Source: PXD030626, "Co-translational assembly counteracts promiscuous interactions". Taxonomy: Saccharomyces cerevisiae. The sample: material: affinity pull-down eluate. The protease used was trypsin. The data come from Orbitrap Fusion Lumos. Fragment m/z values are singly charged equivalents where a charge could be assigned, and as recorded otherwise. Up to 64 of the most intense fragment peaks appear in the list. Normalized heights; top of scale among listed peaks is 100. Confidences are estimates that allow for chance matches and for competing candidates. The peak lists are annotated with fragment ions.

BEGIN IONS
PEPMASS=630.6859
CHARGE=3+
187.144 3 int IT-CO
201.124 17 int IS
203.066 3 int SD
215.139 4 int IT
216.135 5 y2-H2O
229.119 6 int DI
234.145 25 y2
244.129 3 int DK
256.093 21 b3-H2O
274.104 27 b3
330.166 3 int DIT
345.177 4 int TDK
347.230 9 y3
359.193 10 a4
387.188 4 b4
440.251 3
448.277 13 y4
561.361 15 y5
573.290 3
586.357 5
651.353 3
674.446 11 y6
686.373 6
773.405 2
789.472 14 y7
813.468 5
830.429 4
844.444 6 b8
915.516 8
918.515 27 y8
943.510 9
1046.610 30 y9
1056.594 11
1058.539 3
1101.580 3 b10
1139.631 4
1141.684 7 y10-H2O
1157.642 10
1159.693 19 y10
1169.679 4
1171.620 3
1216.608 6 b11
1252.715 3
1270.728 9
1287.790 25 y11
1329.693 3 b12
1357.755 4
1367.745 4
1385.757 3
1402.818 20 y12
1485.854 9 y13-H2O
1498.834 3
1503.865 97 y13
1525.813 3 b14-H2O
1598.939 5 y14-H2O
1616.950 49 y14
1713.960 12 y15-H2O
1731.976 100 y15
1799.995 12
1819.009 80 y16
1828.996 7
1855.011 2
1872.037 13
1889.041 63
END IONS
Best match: ASDITDKLKEDILTISK 99%
Modified residues: none
Formula: C82H144N20O30
Mass error: +0.1 ppm
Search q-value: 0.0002
Residues whose order the peaks leave open: S16-K17